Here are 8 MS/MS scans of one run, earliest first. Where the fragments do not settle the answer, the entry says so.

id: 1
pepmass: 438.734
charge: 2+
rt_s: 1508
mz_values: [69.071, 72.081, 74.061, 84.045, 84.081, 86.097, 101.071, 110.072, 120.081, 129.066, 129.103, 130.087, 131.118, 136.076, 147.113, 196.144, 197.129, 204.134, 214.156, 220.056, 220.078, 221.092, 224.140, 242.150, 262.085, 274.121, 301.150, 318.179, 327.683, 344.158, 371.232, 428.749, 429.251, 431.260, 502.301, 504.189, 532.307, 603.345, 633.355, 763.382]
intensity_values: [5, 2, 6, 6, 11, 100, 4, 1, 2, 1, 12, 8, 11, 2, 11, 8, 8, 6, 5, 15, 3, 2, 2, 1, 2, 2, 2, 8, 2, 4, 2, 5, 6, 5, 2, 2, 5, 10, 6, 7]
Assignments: Imm-T = 74.061; Imm-Q-17 = 84.045; Imm-K-17 = 84.081; Imm-L/I = 86.097; Imm-Q = 101.071; y1-18 = 129.103; y1-17 = 130.087; y1 = 147.113; internal C[+57.0215]T = 262.085; b2 = 274.121; internal TNQ = 344.158; y3-17 = 371.232; y4 = 502.301; internal C[+57.0215]TNQ = 504.189; y5 = 603.345; y6 = 763.382
Peptide call: IC[+57.0215]TNQLK (confidence 0.65)
Probable second peptide in the scan: QLTTINGK (2+, m/z 437.75): y2 = 204.134; b2 = 242.150; y3 = 318.179; y4 = 431.260; y5 = 532.307; y6 = 633.355

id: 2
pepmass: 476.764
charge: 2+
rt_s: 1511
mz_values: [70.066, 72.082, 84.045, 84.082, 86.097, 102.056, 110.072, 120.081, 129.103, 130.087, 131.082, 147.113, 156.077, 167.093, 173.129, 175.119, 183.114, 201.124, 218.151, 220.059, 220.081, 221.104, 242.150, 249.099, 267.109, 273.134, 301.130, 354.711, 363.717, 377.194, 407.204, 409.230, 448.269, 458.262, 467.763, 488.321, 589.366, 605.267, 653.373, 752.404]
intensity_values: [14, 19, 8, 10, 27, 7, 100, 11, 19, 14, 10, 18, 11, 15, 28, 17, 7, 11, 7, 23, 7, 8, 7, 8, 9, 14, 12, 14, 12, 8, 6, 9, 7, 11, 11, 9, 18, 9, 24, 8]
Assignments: none made
Peptide call: none found

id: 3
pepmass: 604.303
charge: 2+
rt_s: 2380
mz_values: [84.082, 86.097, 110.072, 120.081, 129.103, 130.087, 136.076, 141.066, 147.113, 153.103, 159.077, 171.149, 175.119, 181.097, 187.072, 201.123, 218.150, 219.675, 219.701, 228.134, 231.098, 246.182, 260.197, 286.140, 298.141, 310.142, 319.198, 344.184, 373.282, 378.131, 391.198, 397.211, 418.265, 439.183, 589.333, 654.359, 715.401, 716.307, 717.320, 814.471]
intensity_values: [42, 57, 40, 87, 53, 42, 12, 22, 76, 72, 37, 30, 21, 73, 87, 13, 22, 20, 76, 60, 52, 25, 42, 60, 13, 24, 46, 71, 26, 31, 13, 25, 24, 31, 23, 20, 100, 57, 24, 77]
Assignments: Imm-K-17 = 84.082; Imm-L/I = 86.097; Imm-F = 120.081; y1-18 = 129.103; y1-17 = 130.087; y1 = 147.113; b3 = 378.131; y5 = 589.333
Peptide call: FDDLQTQVNK (confidence 0.55)

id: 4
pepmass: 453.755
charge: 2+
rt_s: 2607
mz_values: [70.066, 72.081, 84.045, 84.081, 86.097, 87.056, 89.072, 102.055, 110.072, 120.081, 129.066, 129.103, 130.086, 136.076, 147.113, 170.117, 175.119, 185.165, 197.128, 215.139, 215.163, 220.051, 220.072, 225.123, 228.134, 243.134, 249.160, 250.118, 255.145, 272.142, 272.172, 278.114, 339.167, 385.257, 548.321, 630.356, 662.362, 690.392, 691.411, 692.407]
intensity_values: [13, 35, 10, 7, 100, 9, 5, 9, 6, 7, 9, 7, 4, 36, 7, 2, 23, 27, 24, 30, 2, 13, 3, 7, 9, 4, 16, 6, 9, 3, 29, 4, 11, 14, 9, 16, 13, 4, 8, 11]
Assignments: none made
Peptide call: none found

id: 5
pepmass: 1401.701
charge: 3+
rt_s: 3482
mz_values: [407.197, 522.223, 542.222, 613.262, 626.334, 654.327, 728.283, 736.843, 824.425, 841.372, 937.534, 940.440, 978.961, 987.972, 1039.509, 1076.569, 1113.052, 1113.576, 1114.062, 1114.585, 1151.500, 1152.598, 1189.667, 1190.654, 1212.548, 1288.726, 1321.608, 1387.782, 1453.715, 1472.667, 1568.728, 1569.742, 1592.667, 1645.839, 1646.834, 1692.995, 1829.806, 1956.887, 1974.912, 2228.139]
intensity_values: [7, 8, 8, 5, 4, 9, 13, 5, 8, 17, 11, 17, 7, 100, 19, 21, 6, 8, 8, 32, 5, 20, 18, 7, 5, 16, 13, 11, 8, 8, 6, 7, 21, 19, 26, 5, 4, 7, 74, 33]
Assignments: none made
Peptide call: unknown

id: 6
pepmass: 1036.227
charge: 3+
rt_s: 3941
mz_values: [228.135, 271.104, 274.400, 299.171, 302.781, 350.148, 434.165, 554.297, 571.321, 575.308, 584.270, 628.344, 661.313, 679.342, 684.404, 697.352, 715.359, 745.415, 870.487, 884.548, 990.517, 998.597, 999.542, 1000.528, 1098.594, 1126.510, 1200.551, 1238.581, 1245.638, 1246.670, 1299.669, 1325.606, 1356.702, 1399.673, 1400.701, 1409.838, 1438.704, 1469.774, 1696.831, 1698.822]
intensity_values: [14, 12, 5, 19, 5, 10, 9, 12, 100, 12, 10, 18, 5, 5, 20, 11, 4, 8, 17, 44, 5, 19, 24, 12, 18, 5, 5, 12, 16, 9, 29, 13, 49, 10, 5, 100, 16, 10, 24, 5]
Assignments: none made
Peptide call: no peptide assigned

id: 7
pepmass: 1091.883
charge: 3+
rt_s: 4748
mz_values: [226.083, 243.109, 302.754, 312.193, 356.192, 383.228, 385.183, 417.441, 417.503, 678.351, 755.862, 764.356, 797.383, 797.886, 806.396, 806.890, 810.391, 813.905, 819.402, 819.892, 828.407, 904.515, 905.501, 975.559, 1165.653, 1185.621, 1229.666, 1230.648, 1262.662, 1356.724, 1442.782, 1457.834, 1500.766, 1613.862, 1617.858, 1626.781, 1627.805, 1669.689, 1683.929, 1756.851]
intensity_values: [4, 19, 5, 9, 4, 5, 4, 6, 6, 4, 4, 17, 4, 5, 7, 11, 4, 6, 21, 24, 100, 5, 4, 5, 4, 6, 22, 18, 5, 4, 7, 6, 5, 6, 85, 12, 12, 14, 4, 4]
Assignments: none made
Peptide call: not identified

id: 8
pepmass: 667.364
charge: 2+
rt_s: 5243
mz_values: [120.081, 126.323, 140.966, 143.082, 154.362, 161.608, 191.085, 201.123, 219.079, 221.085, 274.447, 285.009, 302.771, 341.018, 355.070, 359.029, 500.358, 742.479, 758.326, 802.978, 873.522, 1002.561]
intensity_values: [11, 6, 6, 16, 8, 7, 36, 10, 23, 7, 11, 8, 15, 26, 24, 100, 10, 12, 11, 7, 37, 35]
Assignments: a2 = 191.085; b2 = 219.079; y4 = 500.358; y6 = 742.479; y7 = 873.522; y8 = 1002.561
Peptide call: SMIEMLELVLR (confidence 0.95)
Bonds covered: 5 of 10
Residues the ladder does not order: S1-M2, L6-E7, L8-R11

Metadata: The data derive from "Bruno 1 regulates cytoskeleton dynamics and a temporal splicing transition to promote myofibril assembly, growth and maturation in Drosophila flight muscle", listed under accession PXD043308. Organism: Drosophila melanogaster. Sample details: material: flight muscle. The digestion used trypsin. Measured on Q Exactive HF (HCD).